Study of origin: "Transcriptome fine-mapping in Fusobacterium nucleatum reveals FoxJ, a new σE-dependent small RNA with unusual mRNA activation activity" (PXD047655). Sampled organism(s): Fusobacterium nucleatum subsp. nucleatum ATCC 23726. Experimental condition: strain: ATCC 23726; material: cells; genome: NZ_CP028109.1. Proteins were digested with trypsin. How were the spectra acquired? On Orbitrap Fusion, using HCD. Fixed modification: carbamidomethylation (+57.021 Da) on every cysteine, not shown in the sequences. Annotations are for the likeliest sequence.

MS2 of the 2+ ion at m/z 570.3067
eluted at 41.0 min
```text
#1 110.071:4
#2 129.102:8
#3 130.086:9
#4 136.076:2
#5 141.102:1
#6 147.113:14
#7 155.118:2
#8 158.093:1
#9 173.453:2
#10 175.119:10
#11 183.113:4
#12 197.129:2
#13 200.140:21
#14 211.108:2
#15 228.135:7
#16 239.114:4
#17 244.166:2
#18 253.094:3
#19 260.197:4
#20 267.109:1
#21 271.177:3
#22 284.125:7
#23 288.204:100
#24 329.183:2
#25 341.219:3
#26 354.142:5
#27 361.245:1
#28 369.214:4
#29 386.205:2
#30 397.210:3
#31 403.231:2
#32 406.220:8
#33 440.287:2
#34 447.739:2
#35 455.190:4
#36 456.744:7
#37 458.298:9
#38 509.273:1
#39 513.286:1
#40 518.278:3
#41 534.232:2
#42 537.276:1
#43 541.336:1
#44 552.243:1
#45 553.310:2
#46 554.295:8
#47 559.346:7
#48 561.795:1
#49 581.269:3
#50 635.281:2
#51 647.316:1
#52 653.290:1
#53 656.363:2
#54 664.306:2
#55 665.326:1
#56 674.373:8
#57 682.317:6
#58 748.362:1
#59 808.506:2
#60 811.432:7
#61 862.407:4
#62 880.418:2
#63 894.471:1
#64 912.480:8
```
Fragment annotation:
- 110.071: immonium H
- 129.102: y1-H2O
- 130.086: y1-NH3
- 147.113: y1
- 200.140: a2
- 211.108: b2-NH3
- 228.135: b2
- 239.114: int TH
- 253.094: int HD
- 260.197: y2
- 329.183: b3
- 354.142: int THD
- 361.245: y3
- 397.210: y7-H2O²⁺
- 406.220: y7²⁺
- 440.287: y4-H2O
- 447.739: y8-H2O²⁺
- 455.190: int THDT
- 456.744: y8²⁺
- 458.298: y4
- 513.286: y9²⁺
- 541.336: y5-H2O
- 559.346: y5
- 561.795: precursor-NH3²⁺
- 581.269: b5
- 656.363: y6-H2O
- 664.306: b6-H2O
- 674.373: y6
- 682.317: b6
- 811.432: y7
- 862.407: b8-H2O
- 880.418: b8
- 894.471: y8-H2O
- 912.480: y8
Candidate: NLTHDTPTIK
Probability: 99%
Calculated monoisotopic mass: 1138.5982 Da | Precursor error: +0.5 ppm | Bond coverage: 9 of 9 | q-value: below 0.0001 | Stretches of unproven order: none